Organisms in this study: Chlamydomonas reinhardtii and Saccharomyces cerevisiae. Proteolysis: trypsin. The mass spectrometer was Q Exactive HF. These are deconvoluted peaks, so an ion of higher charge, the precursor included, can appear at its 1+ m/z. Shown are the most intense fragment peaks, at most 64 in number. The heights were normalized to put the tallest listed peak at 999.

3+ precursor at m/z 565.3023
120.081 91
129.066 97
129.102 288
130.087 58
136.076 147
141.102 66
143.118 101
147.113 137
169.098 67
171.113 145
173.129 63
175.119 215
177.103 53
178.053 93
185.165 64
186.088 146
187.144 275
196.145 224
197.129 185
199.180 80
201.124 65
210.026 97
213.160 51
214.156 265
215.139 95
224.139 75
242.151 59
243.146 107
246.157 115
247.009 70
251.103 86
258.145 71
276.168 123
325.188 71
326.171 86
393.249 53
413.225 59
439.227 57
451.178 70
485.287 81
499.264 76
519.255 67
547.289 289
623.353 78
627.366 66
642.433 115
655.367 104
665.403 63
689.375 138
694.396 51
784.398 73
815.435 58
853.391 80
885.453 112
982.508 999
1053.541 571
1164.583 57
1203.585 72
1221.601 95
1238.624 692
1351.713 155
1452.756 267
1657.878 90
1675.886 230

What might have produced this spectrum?
QITIGQAPTEKNHTR
Certainty: high, 99%
Runners-up: -

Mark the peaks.
y1 175.119 | y2 276.168 | y3 413.225 | y5 655.367 | y6 784.398 | y7 885.453 | y8 982.508 | y9 1053.541 | y11 1238.624 | y12 1351.713 | y13 1452.756 | b2 242.151 | y10-NH3 1164.583 | y11-NH3 1221.601 | b2-H2O 224.139 | b3-H2O 325.188 | b3-NH3 326.171 | b6-H2O 623.353 | b7-H2O 694.396 | a2 214.156 | internal-AP-CO 141.102 | internal-IG-CO 143.118 | internal-AP 169.098 | internal-IG 171.113 | internal-GQ 186.088 | internal-IT-CO 187.144 | internal-IT-H2O 197.129 | internal-IT 215.139 | internal-KN 243.146 | internal-EK 258.145

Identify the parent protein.
C-1-tetrahydrofolate synthase, cytoplasmic (ADE3, P07245, Saccharomyces cerevisiae), residues 548 to 562.